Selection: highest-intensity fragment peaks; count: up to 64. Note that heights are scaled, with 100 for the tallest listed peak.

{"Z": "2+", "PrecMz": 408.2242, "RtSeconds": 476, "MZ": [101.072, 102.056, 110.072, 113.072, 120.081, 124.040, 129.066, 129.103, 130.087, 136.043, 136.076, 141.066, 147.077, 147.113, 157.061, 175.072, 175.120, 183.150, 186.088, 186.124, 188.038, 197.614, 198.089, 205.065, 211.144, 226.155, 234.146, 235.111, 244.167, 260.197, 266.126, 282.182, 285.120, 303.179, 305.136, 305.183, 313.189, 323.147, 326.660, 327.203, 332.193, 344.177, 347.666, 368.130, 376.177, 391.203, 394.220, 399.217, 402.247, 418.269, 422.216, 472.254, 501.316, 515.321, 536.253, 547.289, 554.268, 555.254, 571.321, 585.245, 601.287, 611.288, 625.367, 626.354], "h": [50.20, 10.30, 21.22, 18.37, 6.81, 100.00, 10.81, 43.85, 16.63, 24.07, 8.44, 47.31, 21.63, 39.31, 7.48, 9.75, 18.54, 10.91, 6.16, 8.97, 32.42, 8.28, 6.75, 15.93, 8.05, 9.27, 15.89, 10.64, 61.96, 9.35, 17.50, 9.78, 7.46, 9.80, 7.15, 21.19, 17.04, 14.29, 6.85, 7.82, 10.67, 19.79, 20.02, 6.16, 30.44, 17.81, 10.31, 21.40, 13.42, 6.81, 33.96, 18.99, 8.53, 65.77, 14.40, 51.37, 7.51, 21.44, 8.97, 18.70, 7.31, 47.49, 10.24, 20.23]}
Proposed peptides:
  QGEVVQR (0.90)
PTMs: none; Molecular formula: C33H58N12O12; Monoisotopic mass: 814.4297 Da; Precursor mass error: +5.1 ppm; Intensity explained: 11%; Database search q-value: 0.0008; From protein: Negative elongation factor B (NELFB, Q8WX92); Location: 197-203; Organism: Homo sapiens; Order taken from the database: Q1-G2
Fragment annotation:
- 101.072: a1
- 102.056: imm. E
- 175.120: y1
- 186.088: b2
- 303.179: y2
- 399.217: p-H2O(2+)
- 402.247: y3
- 501.316: y4

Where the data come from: The sample material stems from Homo sapiens. The sample: strain: U-2 OS; material: cells. Protein cleavage by trypsin. These are HCD spectra acquired on Q Exactive HF.